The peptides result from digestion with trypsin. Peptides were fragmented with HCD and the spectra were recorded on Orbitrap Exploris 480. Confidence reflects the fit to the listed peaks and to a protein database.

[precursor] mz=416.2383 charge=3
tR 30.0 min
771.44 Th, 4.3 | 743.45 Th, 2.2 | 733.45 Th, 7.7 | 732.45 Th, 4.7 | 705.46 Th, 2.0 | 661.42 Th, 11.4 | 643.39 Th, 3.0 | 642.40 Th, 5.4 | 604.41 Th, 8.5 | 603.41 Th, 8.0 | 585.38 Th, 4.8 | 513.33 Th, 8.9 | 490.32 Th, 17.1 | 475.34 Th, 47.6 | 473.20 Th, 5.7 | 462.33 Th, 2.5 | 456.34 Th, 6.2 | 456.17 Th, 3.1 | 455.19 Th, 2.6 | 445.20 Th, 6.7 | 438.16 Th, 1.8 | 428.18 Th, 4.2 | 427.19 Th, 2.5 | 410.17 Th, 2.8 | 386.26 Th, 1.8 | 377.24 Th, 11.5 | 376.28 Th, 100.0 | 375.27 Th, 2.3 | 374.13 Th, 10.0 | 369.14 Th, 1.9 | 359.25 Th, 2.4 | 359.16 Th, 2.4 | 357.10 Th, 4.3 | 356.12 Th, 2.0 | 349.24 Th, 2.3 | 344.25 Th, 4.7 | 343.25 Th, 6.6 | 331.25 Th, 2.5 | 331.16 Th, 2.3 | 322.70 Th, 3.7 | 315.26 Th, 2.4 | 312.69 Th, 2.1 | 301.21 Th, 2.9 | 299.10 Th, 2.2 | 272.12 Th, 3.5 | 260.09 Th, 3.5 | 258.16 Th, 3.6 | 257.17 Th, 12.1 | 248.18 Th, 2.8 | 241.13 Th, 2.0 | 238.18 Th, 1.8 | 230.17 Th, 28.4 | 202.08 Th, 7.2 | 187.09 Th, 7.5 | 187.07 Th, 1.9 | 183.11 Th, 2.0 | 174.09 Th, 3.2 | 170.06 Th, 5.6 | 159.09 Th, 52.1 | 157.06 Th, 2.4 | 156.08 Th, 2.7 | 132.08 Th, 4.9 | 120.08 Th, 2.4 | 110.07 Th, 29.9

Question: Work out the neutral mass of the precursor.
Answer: 1245.693 Da, obtained as 3 × (m/z − 1.00728).

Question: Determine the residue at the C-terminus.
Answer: That is lysine (K).

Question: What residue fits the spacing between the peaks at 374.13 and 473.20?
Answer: The gap is 99.07, which matches valine (V), residue mass 99.07.

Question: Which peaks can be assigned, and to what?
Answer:
- y1 +K[TMT6plex], 376.28
- y2 +V, 475.34
- y2^2, 238.18
- y3 +W, 661.42
- b4, 374.13
- b5 +V, 473.20
- y1-NH3, 359.25
- y3-NH3^2, 322.70
- b3-H2O, 299.10
- b4-H2O, 356.12
- b4-NH3, 357.10
- b5-H2O, 455.19
- b5-NH3, 456.17
- a2, 174.09
- a5, 445.20
- int. SDG, 260.09
- int. DGV, 272.12
- int. SDGV, 359.16
- immonium W, 159.09
- tag ion, 230.17

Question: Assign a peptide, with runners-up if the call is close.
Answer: NSDGVIWVK[TMT6plex]
Assignment confidence: 99%
Alternative assignments: none close